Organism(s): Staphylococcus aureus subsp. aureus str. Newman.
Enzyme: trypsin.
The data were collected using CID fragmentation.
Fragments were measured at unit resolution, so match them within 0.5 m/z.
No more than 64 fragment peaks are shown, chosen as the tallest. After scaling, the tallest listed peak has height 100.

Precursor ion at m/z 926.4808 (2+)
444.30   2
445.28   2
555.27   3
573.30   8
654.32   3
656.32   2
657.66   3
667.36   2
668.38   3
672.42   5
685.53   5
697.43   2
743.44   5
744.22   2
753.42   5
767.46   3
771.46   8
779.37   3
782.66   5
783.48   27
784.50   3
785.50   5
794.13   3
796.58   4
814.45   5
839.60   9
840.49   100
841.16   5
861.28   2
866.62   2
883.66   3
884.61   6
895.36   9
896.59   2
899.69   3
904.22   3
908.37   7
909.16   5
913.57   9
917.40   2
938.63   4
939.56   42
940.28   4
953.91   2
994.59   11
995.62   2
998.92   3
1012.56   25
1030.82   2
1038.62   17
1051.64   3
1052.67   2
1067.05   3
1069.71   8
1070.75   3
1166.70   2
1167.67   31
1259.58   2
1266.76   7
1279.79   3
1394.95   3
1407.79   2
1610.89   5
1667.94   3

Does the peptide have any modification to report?
Yes, it is modified: a heavy SILAC label on R16.

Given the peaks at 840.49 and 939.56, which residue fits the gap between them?
Observed 99.07, residue mass 99.07, matched to valine (V).

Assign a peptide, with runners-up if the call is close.
LQSEQVEVVGPIQMER(+10.01)
Reliability: secure, 99%

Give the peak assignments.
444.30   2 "unknown"
445.28   2 "y3+"
555.27   3 "y4-H2O+"
573.30   8 "y4+"
654.32   3 "unknown"
656.32   2 "unknown"
657.66   3 "unknown"
667.36   2 "b6-H2O+"
668.38   3 "unknown"
672.42   5 "unknown"
685.53   5 "b6+"
697.43   2 "unknown"
743.44   5 "unknown"
744.22   2 "unknown"
753.42   5 "unknown"
767.46   3 "unknown"
771.46   8 "unknown"
779.37   3 "unknown"
782.66   5 "unknown"
783.48   27 "y6+"
784.50   3 "y6+ isotope"
785.50   5 "unknown"
794.13   3 "unknown"
796.58   4 "b7-H2O+"
814.45   5 "b7+"
839.60   9 "unknown"
840.49   100 "y7+"
841.16   5 "unknown"
861.28   2 "unknown"
866.62   2 "unknown"
883.66   3 "unknown"
884.61   6 "unknown"
895.36   9 "unknown"
896.59   2 "unknown"
899.69   3 "unknown"
904.22   3 "unknown"
908.37   7 "unknown"
909.16   5 "unknown"
913.57   9 "b8+"
917.40   2 "unknown"
938.63   4 "unknown"
939.56   42 "y8+"
940.28   4 "unknown"
953.91   2 "unknown"
994.59   11 "b9-H2O+"
995.62   2 "unknown"
998.92   3 "unknown"
1012.56   25 "b9+"
1030.82   2 "unknown"
1038.62   17 "y9+"
1051.64   3 "b10-H2O+"
1052.67   2 "unknown"
1067.05   3 "unknown"
1069.71   8 "b10+"
1070.75   3 "b10+ isotope"
1166.70   2 "b11+"
1167.67   31 "y10+"
1259.58   2 "unknown"
1266.76   7 "y11+"
1279.79   3 "b12+"
1394.95   3 "unknown"
1407.79   2 "b13+"
1610.89   5 "y14+"
1667.94   3 "b15+"

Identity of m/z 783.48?
What appears at m/z 783.48 is y6+, namely the last 6 residues (PIQMER), charge 1+.

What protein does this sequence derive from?
Glyoxalase-like domain-containing protein (NWMN_2164, A0A0H3K9Z4), residues 104 to 119.

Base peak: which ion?
It is y7+ at m/z 840.49: the last 7 residues (GPIQMER), charge 1+.

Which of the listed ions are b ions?
b6, b7, b8, b9, b10, b11, b12, b13 and b15.